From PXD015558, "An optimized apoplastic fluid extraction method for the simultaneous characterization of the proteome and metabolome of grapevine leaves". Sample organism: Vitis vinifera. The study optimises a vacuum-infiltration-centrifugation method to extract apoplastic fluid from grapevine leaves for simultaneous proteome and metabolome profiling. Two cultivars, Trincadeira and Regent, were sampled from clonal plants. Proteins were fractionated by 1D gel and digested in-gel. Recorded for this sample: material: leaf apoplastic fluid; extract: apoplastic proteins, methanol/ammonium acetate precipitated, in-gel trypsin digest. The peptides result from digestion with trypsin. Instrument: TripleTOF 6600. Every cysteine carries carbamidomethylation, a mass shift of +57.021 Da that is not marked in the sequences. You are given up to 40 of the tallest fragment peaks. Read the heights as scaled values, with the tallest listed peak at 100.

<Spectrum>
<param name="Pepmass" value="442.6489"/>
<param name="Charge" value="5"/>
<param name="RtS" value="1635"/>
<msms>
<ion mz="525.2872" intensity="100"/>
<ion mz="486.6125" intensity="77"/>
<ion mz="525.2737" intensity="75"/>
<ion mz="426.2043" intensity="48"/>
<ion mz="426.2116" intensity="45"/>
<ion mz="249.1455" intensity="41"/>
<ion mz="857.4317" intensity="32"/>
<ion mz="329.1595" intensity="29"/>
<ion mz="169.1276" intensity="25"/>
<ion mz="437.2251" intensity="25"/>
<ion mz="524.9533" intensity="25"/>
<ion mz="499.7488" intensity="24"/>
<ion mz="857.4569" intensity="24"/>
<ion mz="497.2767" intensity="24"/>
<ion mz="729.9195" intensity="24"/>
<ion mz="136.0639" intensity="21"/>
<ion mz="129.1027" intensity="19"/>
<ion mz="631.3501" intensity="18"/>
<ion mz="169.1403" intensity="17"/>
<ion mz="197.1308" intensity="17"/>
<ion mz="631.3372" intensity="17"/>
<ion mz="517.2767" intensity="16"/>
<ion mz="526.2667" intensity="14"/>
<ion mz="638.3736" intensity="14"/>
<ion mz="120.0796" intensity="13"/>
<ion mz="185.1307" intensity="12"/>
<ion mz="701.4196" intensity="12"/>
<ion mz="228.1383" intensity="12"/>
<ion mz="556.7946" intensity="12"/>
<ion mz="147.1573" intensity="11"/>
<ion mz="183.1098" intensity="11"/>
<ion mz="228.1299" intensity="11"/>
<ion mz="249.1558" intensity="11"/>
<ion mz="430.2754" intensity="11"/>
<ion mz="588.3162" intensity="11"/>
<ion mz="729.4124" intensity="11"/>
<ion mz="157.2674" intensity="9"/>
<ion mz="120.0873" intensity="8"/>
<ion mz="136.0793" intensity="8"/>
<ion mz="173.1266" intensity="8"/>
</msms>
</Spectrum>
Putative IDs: {"GRDPVLNPVLYKPDKPTGSR": 0.90}
PTMs: none; Formula: C98H161N29O29; Theoretical neutral mass: 2208.2015 Da; Bonds covered: 8 of 19; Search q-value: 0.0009; From protein: Aldehyde oxidase GLOX1 (GLOX1_4, A0A438K253); Position in protein: 4-23; Species: Vitis vinifera
Peak annotations: 486.6125 y13^3+ | 525.2737 b5 | 426.2116 b4 | 329.1595 b3 | 857.4569 y8 | 631.3501 y11^2+ | 517.2767 y5 | 638.3736 b6 | 729.4124 y13^2+ | 136.0793 Imm-Y